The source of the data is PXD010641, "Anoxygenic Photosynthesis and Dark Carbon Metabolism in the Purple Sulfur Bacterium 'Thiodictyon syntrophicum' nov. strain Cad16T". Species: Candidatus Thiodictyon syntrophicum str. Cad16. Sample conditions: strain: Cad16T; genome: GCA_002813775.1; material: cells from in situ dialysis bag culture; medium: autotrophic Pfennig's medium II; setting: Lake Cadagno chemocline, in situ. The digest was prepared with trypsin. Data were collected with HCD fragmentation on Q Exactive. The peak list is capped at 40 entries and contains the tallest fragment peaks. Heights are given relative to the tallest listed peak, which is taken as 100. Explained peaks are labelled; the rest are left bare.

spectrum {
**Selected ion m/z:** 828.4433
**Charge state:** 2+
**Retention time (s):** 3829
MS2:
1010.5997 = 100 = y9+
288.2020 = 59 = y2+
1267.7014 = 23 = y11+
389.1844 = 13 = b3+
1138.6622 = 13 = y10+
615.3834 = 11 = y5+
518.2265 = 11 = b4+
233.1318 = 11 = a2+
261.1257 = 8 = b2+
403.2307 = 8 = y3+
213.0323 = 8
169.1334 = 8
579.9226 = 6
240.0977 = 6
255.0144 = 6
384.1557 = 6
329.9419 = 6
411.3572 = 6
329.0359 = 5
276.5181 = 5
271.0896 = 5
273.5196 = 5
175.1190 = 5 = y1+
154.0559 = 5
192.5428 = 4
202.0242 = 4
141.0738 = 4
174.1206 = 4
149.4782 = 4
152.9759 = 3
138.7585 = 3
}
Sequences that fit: {"M(ox)LQEQPQAVLVDIR": "99%"}
Modifications: oxidation on M1
Chemical formula: C71H122N20O23S
Calculated mass: 1654.8712 Da
Precursor error: +0.5 ppm
Intensity explained: 72%
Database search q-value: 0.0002
Protein match: Sulfurtransferase (THSYN_26355, A0A2K8UEV7)
Protein's organism: Candidatus Thiodictyon
Measured neutral mass: 1654.872 Da